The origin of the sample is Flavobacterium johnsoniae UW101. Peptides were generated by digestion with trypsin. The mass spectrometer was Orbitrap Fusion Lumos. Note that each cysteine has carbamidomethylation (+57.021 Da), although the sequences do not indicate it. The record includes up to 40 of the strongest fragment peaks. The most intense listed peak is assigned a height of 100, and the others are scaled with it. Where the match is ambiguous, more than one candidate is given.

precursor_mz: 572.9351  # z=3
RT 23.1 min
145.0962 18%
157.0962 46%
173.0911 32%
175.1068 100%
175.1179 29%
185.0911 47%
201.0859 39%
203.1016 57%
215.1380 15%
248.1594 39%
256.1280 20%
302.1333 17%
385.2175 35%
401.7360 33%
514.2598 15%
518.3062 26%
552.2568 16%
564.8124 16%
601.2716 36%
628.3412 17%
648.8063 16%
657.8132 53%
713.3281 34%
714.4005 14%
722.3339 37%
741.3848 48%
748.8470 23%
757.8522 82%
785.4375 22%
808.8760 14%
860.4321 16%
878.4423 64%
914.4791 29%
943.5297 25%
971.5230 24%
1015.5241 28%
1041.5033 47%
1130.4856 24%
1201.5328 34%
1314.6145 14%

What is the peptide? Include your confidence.
TTAELCYHNLEHTK, near certain, 99%

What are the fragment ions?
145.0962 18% [int(TA-CO)]
157.0962 46% [none]
173.0911 32% [int(TA)]
175.1068 100% [a2]
175.1179 29% [none]
185.0911 47% [b2-H2O]
201.0859 39% [int(AE)]
203.1016 57% [b2]
215.1380 15% [none]
248.1594 39% [y2]
256.1280 20% [b3-H2O]
302.1333 17% [int(TAE)]
385.2175 35% [y3]
401.7360 33% [none]
514.2598 15% [y4]
518.3062 26% [none]
552.2568 16% [none]
564.8124 16% [none]
601.2716 36% [y9(2+)]
628.3412 17% [none]
648.8063 16% [y10-H2O(2+)]
657.8132 53% [y10(2+)]
713.3281 34% [y11-H2O(2+)]
714.4005 14% [none]
722.3339 37% [y11(2+)]
741.3848 48% [y6]
748.8470 23% [y12-H2O(2+)]
757.8522 82% [y12(2+)]
785.4375 22% [none]
808.8760 14% [none]
860.4321 16% [y7-H2O]
878.4423 64% [y7]
914.4791 29% [none]
943.5297 25% [none]
971.5230 24% [none]
1015.5241 28% [none]
1041.5033 47% [y8]
1130.4856 24% [none]
1201.5328 34% [y9]
1314.6145 14% [y10]

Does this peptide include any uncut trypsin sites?
No site was missed.